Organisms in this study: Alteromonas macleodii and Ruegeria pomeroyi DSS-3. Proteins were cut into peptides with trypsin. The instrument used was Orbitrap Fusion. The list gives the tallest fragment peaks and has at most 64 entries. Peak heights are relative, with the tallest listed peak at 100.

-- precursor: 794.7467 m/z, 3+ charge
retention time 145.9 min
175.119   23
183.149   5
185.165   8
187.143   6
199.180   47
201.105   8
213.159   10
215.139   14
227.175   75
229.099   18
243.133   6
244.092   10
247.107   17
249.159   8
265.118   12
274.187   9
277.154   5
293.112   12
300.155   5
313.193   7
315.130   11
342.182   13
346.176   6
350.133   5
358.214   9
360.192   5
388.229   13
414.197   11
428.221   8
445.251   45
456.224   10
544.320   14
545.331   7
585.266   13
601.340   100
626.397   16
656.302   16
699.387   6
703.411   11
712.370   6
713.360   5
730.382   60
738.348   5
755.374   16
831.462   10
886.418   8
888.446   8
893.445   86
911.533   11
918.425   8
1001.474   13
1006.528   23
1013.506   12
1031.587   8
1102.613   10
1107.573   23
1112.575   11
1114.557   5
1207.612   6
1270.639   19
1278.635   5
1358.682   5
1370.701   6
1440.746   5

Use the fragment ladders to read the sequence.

The precursor has m/z 794.7467 and charge 3+, which gives a neutral mass of 2381.218 Da.

y ions read from the C-terminal end; the starting point is water plus a proton (19.018):
y1 175.119: +156.101 = R
y2 274.187: +99.068 = V
y3 388.229: +114.042 = N
y4 445.251: +57.022 = G
y5 544.320: +99.069 = V
y6 601.340: +57.020 = G
y7 730.382: +129.042 = E
y8 893.445: +163.063 = Y
y9 1006.528: +113.083 = L/I
y10 1107.573: +101.045 = T
y11 1270.639: +163.066 = Y
y13 1440.746: +170.107 = possibly A + V, or G + L/I
Between the last y ion and the whole peptide (MH+): 941.48 = an unresolved gap

b series, N-terminal residue first, counted from a proton (1.007):
b2 227.175: +226.168 = maybe L/I + L/I
b3 358.214: +131.039 = M
b? 699.387: +341.173 = an unresolved gap
b? 1013.506: +314.119 = possibly Q + W
b? 1112.575: +99.069 = V

Across the two ladders, b 699.387 to the complement of y 1440.746: 243.10 = possibly D + Q, or E + N, or G + W
Across the two ladders, b 1013.506 to the complement of y 1440.746: 71.02 = A

Together the steps give [226.168]M[341.173][243.10]AVYTLYEGVGNVR, with each open stretch written as its mass. Each L may be isoleucine.

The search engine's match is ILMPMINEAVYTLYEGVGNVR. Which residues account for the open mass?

- IL: calculated 226.168, observed 226.168
- PMI: calculated 341.177, observed 341.173
- NE: calculated 243.086, observed 243.10
The peptide's calculated mass is 2381.212 Da.

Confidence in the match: 99%
Peak assignments:
175.119	y1
187.143	internal-TL-CO
199.180	a2
201.105	internal-MP-CO
215.139	internal-TL
227.175	b2
229.099	internal-MP
244.092	internal-NE
247.107	internal-YT-H2O
249.159	internal-LY-CO
265.118	internal-YT
274.187	y2
277.154	internal-LY
293.112	internal-YE
315.130	internal-NEA
342.182	internal-LMP
350.133	internal-YEG
358.214	b3
388.229	y3
428.221	y4-NH3
445.251	y4
456.224	internal-PMIN
544.320	y5
585.266	internal-PMINE
601.340	y6
656.302	internal-PMINEA
699.387	b6
712.370	y7-H2O
713.360	y7-NH3
730.382	y7
893.445	y8
1006.528	y9
1013.506	b9
1107.573	y10
1112.575	b10
1270.639	y11
1358.682	b12-H2O
1440.746	y13
Further peaks fit a co-eluting peptide: IEGNEQFAADVAHEIKNPLASLQSAVGTLR (4+), giving b2 243.133, b3 300.155, b4 414.197, y7 703.411, y8 831.462, y10 1031.587, y11 1102.613